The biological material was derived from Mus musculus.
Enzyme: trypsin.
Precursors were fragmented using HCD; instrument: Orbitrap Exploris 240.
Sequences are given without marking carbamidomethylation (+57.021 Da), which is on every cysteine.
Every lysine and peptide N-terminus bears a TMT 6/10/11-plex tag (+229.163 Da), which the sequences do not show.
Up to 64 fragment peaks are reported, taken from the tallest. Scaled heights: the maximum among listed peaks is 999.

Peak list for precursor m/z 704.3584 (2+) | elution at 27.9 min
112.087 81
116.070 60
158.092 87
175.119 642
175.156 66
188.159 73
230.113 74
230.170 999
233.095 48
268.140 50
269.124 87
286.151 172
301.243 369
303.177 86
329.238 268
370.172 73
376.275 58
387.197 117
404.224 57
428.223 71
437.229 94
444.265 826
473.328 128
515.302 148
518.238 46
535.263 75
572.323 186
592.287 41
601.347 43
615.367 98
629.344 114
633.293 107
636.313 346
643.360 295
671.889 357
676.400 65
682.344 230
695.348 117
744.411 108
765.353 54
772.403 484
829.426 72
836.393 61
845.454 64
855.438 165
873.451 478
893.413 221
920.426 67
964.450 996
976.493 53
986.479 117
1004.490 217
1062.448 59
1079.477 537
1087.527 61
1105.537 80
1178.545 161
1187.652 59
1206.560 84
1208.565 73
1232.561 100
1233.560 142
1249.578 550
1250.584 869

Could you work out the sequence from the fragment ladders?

The precursor at m/z 704.3584 with charge 2+ has a neutral mass of 1406.702 Da.

y series, reading in from the C-terminus, initial value water plus a proton (19.018):
y1 175.119: +156.101 = R
y2 303.177: +128.058 = Q
y3 404.224: +101.047 = T
y4 535.263: +131.039 = M
y5 636.313: +101.050 = T
y6 765.353: +129.040 = E
y7 836.393: +71.040 = A
y8 893.413: +57.020 = G
y9 964.450: +71.037 = A
y10 1079.477: +115.027 = D
Subtract the last y ion from the whole peptide (MH+): 328.23 = V with the terminal +229.16

b series | from N-terminus | start H+ (1.007):
b1 329.238: +328.231 = V with the terminal +229.16
b2 444.265: +115.027 = D
b3 515.302: +71.037 = A
b4 572.323: +57.021 = G
b5 643.360: +71.037 = A
b6 772.403: +129.043 = E
b7 873.451: +101.048 = T
b8 1004.490: +131.039 = M
b9 1105.537: +101.047 = T
From: last b ion; to: whole peptide (MH+ - H2O); difference: 284.16 = a mass that would fit Q + R

Spectrum assigned to VDAGAETMTQR (calc. 1406.703 Da).

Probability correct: 99%
Peak assignments: imm(R-NH3) = 112.087 | y1-NH3+ = 158.092 | y1+ = 175.119 | TQ internal = 230.113 | tag ion = 230.170 | TM internal = 233.095 | y2-NH3+ = 286.151 | a1+ = 301.243 | y2+ = 303.177 | b1+ = 329.238 | y3-NH3+ = 387.197 | y3+ = 404.224 | b2+ = 444.265 | b3+ = 515.302 | y4-NH3+ = 518.238 | y4+ = 535.263 | b4+ = 572.323 | a5+ = 615.367 | y5+ = 636.313 | b5+ = 643.360 | p-H2O++ = 695.348 | a6+ = 744.411 | y6+ = 765.353 | b6+ = 772.403 | y7+ = 836.393 | a7+ = 845.454 | b7-H2O+ = 855.438 | b7+ = 873.451 | y8+ = 893.413 | y9+ = 964.450 | a8+ = 976.493 | b8-H2O+ = 986.479 | b8+ = 1004.490 | y10-NH3+ = 1062.448 | y10+ = 1079.477 | b9-H2O+ = 1087.527 | b9+ = 1105.537